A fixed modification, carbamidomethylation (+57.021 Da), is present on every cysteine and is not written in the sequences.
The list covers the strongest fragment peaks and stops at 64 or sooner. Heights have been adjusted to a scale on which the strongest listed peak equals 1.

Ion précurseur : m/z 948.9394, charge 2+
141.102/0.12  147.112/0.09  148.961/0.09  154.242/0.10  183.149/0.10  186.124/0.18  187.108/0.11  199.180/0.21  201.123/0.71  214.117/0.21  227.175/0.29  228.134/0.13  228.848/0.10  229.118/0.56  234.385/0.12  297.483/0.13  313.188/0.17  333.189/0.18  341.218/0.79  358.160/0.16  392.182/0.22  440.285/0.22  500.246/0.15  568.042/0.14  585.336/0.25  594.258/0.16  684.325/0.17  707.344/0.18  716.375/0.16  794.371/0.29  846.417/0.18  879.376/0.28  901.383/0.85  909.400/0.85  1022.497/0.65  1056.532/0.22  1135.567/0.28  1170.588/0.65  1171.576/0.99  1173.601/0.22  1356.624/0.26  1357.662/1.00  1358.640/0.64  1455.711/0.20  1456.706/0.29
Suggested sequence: DIESTSELLN(+0.98)SLGCETK, 99%
Modifications: deamidation on N10 | Calculated monoisotopic mass: 1895.8670 Da | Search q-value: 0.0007 | Source protein: UDP-N-acetylglucosamine 1-carboxyvinyltransferase (murA, Q6MRK7) | Protein positions: 46-62 | Organism: Bdellovibrio bacteriovorus
Assignments: 147.112 -> y_1 +K | 594.258 -> y_5 | 707.344 -> y_6 +L | 794.371 -> y_7 +S | 909.400 -> y_8 +N(+0.98) | 1022.497 -> y_9 +L | 1135.567 -> y_10 +L | 229.118 -> b_2 +DI | 358.160 -> b_3 +E | 201.123 -> a_2

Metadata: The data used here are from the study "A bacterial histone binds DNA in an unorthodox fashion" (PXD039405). Sample conditions: organism: Bdellovibrio bacteriovorus; material: cells; extract: whole cell extract; method: Q Exactive, HCD, 120 min gradient. The proteins were cleaved with trypsin. Frag. method: HCD.